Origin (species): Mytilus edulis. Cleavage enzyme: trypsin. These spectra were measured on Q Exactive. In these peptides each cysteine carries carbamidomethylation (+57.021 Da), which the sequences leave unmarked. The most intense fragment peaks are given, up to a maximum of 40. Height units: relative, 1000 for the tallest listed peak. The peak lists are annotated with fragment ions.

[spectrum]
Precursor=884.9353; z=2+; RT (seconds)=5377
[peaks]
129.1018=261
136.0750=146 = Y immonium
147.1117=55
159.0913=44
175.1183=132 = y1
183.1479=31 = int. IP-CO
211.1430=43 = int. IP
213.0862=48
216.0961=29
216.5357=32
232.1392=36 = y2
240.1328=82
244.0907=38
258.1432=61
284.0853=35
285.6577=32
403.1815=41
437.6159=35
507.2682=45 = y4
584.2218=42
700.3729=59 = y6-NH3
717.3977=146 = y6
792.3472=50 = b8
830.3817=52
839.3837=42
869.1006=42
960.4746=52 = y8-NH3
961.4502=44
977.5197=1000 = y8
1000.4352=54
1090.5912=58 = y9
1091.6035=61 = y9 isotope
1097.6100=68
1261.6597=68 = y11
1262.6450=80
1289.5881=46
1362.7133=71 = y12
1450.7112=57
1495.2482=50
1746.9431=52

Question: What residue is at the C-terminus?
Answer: R (arginine).

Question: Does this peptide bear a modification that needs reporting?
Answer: Yes. The peptide carries the following: oxidation on M3.

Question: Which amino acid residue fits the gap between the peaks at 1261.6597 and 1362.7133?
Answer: Gap 101.0536: threonine (T), residue mass 101.0477.

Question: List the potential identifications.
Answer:
- TAM(+15.99)STGNIPYPIFQGR	firm, 99%